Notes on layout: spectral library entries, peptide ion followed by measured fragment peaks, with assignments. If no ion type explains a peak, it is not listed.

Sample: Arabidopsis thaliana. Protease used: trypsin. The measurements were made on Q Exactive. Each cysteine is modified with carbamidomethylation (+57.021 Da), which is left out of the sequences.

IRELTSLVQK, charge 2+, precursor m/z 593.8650
129.1030	45	y(1)-H2O
130.0870	27	y(1)-NH3
147.1140	36	y(1)
201.1240	5	SL internal
228.1350	7	VQ internal
253.1670	8	b(2)-NH3
257.1620	33	y(2)-H2O
258.1460	56	y(2)-NH3
270.1940	2	b(2)
275.1730	25	y(2)
374.2400	10	y(3)
398.2410	5	b(7)-H2O++
407.2480	2	b(7)++
512.3220	4	b(4)
574.3600	2	y(5)
584.8610	4	prec-H2O++
585.3520	23	prec-NH3++
613.3730	4	b(5)
682.3950	13	b(6)-H2O
700.4050	34	b(6)
785.4950	30	a(7)
795.4730	2	b(7)-H2O
813.4880	98	b(7)
884.5610	61	a(8)
912.5570	100	b(8)
917.5300	4	y(8)
1012.6230	14	a(9)
1040.6150	34	b(9)
Estimated probability: 0.99